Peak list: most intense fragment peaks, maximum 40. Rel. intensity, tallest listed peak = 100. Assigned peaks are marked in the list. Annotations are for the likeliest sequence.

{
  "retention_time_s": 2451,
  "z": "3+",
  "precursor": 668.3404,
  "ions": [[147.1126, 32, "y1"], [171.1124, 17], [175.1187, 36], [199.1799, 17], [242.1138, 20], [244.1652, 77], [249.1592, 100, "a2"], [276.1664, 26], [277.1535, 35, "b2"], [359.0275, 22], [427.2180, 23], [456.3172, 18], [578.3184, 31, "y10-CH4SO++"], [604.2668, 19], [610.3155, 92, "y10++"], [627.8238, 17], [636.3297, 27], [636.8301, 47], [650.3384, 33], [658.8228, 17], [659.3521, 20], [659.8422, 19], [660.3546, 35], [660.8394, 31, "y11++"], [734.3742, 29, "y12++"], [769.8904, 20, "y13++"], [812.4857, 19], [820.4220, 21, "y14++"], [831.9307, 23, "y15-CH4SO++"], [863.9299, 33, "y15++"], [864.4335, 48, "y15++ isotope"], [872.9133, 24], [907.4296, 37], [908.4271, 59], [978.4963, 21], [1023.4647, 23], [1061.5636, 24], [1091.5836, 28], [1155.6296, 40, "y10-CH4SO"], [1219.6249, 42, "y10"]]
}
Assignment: IYSTAFTPM[+15.9949]YHAVTTRK
Assignment confidence: 0.99
Modified residues: oxidation on M9
Calculated monoisotopic mass: 2001.9982 Da
Mass error: +0.6 ppm
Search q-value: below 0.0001
Protein: Glutathione reductase, mitochondrial (Gsr, P47791)

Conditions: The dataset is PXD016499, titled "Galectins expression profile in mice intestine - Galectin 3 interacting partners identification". Organism: Mus musculus. Recorded for this sample: strain: C57BL/6; material: jejunum enterocytes. Proteolytic enzyme: trypsin. Precursors were fragmented using HCD.